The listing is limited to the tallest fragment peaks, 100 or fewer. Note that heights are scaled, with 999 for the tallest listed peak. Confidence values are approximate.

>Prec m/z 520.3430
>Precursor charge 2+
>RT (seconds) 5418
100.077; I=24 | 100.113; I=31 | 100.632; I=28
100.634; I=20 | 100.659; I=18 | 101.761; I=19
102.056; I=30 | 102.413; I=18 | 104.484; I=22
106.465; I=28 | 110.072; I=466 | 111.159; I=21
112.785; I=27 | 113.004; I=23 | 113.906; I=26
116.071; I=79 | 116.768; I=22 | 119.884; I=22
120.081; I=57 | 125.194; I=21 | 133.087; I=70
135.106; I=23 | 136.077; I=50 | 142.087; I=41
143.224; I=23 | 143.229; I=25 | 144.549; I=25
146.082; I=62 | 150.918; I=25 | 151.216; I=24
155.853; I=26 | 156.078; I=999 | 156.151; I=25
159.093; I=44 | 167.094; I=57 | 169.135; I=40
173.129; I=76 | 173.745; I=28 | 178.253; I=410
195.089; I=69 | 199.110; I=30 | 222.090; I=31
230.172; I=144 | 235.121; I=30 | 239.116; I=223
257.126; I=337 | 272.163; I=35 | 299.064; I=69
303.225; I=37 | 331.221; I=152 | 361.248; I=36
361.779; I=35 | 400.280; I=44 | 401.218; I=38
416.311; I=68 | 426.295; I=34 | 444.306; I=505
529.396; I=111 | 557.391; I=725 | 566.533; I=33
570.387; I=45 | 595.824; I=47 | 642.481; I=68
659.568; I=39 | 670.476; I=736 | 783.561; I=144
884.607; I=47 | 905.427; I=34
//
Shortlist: {"(+229.16)-TILIITH": 0.75, "(+229.16)-TIILITH": 0.10, "(+229.16)-TIIIITH": 0.10}
These differ only by I and L, which have the same mass.
Observed mass: 1038.671 Da
What each peak is for the leading candidate:
Imm-H: 110.072
y1: 156.078
cleaved tag: 230.172
y2-H2O: 239.116
y2: 257.126
a1: 303.225
b1: 331.221
a2: 416.311
b2-H2O: 426.295
b2: 444.306
a3: 529.396
b3: 557.391
a4: 642.481
b4: 670.476
b5: 783.561
b6: 884.607

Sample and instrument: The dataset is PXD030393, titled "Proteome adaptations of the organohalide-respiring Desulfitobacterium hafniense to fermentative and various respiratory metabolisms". The analysed material came from Desulfitobacterium hafniense DCB-2. The sample: strain: DCB-2; material: cells; extract: OFF-Gel peptide fraction; fraction: 10. Enzyme used for proteolysis: trypsin. Instrument: Orbitrap Fusion Lumos; fragmentation: HCD.